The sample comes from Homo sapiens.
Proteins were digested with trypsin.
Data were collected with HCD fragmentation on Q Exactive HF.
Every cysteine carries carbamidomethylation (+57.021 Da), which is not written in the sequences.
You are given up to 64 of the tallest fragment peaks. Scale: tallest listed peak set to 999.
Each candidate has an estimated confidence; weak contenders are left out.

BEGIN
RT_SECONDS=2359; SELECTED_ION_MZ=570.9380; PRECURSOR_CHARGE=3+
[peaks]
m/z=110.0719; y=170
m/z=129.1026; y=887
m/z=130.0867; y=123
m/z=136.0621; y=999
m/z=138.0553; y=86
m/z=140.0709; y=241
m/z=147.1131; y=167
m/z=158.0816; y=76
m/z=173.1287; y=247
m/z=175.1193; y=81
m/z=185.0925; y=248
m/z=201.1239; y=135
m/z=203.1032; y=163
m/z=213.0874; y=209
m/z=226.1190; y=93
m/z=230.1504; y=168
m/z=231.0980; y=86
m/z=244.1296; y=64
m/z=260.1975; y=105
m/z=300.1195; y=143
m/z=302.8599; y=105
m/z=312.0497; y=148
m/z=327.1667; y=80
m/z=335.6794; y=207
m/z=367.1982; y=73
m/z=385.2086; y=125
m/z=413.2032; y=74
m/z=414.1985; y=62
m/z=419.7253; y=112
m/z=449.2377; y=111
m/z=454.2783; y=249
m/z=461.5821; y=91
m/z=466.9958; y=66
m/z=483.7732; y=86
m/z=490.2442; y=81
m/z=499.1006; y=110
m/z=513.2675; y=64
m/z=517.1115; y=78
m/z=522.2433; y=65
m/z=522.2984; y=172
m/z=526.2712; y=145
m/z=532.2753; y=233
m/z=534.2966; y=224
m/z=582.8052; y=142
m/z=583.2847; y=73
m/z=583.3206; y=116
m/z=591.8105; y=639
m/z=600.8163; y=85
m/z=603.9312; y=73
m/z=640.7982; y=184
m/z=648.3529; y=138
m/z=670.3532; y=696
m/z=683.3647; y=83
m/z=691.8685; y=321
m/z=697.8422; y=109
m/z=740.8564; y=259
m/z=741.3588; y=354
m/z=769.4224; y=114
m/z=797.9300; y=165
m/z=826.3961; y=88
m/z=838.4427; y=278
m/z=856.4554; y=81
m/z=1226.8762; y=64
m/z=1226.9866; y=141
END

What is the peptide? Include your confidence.
1. ETSLDTKS(ph)VSEGHLK (90%)
2. ETSLDT(ph)KSVSEGHLK (5%)
Positional isomers that this scan does not fully resolve.

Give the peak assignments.
y1 +K 147.1131, y2 +L 260.1975, y4 +GH 454.2783, y5 +E 583.3206, y6 +S 670.3532, y6++ 335.6794, y7 +V 769.4224, y10++ +TKS(ph) 583.2847, y11++ +D 640.7982, y13++ +SL 740.8564, b2 +ET 231.0980, y1-H2O 129.1026, y1-NH3 130.0867, y6-NH3++ 327.1667, y8-H3PO4 838.4427, y8-H3PO4++ 419.7253, y9-H3PO4++ 483.7732, y10-H3PO4++ 534.2966, y11-H3PO4++ 591.8105, y12-H3PO4++ 648.3529, y13-H3PO4++ 691.8685, b2-H2O 213.0874, b3-H2O 300.1195, b4-H2O 413.2032, a2 203.1032, int SL-CO 173.1287, int SL 201.1239, int TK 230.1504, imm(H) 110.0719, y13++ M+1 741.3588

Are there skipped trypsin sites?
Total missed: 1 (after K7).

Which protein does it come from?
Glial fibrillary acidic protein (GFAP, P14136), residues 391 to 405.

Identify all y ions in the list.
y1, y2, y4, y5, y6, y7, y10, y11 and y13.

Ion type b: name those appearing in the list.
b2.